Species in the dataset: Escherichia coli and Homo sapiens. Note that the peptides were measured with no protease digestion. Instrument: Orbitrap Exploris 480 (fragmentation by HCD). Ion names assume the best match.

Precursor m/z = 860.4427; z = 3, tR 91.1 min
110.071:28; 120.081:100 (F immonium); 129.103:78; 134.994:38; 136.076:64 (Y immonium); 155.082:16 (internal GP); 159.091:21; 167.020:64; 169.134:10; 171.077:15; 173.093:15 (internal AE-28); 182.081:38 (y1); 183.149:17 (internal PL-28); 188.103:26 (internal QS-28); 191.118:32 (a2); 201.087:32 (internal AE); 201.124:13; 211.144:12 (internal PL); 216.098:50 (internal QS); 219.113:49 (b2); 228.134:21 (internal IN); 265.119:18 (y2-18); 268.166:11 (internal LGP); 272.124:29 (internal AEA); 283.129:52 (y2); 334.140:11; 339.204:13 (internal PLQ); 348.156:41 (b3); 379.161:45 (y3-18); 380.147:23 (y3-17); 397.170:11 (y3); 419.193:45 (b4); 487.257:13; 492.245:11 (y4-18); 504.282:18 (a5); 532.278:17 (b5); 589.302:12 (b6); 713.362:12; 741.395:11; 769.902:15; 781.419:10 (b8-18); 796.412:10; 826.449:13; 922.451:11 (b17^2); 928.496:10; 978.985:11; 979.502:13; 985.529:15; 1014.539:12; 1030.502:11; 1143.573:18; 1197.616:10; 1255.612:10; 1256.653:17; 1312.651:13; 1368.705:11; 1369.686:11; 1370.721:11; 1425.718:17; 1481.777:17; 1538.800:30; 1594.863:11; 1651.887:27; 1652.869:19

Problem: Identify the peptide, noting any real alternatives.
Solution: FAEALGPLQSFQARPDDLLINTY
Match confidence: 99%
Alternative assignments: none

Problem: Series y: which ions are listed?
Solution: y1, y2 and y3.

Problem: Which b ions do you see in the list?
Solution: b2, b3, b4, b5, b6 and b17.